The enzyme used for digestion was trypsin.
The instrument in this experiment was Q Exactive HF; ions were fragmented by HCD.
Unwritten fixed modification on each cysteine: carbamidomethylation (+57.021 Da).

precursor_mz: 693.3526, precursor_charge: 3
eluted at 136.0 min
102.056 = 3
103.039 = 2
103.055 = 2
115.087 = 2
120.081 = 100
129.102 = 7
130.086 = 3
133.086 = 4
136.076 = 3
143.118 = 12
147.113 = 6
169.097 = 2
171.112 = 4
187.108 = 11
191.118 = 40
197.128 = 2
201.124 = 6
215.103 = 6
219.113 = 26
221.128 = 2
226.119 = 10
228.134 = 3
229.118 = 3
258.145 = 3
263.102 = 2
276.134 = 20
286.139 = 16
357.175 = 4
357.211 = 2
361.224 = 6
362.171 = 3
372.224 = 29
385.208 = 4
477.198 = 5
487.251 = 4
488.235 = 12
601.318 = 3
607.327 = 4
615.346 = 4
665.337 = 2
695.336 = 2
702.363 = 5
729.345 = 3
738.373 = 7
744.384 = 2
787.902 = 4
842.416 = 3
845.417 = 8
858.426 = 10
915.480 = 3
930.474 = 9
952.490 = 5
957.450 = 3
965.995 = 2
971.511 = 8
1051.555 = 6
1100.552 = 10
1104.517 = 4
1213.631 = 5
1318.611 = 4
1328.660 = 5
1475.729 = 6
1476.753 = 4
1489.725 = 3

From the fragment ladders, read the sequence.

The precursor m/z of 693.3526 at charge 3+ translates to a neutral mass of 2077.036 Da.

y ions: C-terminus first, starting mass water plus a proton (19.018):
y1 147.113: +128.095 = K
y3 372.224: +225.111 = a gap that may be P + Q (this step gives no order)
y4 487.251: +115.027 = D
y5 615.346: +128.095 = K
y6 744.384: +129.038 = E
y7 858.426: +114.042 = N
y8 971.511: +113.085 = L/I
y9 1100.552: +129.041 = E
y10 1213.631: +113.079 = L/I
y11 1328.660: +115.029 = D
y12 1475.729: +147.069 = F
Interval from the last y ion to the full peptide (MH+): 602.31 = a gap (residues unknown)

b series, reading in from the N-terminus, initial value a proton (1.007):
b2 219.113: +218.106 = a gap that may be A + F (this step gives no order)
b3 276.134: +57.021 = G

From b 276.134, y 1475.729 and the neutral mass: 327.19 = a gap (residues unknown)

Combined: [218.106 Da]G[327.19 Da]FDLELNEKD[225.111 Da]K. These steps give only the mass of each gap. I and L are not distinguished.

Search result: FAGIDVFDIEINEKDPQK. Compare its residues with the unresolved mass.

Gap 218.106 -> FA (218.106)
Gap 327.19 -> IDV (327.179)
Gap 225.111 -> PQ (225.111)
Its calculated mass is 2077.037 Da, and the precursor gives 2077.036.

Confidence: 0.99
Marked peaks: 102.056 -> E immonium; 120.081 -> F immonium; 129.102 -> y1-H2O; 130.086 -> y1-NH3; 143.118 -> internal GI-CO; 147.113 -> y1; 171.112 -> internal GI; 187.108 -> internal DV-CO; 191.118 -> a2; 201.124 -> internal ID-CO; 215.103 -> internal DV; 219.113 -> b2; 226.119 -> internal PQ; 228.134 -> internal IN; 229.118 -> internal ID; 258.145 -> y2-NH3; 263.102 -> internal FD; 276.134 -> b3; 286.139 -> internal GID; 357.175 -> internal EIN; 362.171 -> internal DVF; 372.224 -> y3; 385.208 -> internal GIDV; 477.198 -> internal DVFD; 487.251 -> y4; 607.327 -> y10 2+; 615.346 -> y5; 738.373 -> y12 2+; 744.384 -> y6; 787.902 -> y13 2+; 845.417 -> y14 2+; 858.426 -> y7; 930.474 -> y16 2+; 957.450 -> b17-H2O 2+; 965.995 -> y17 2+; 971.511 -> y8; 1100.552 -> y9; 1213.631 -> y10; 1328.660 -> y11; 1475.729 -> y12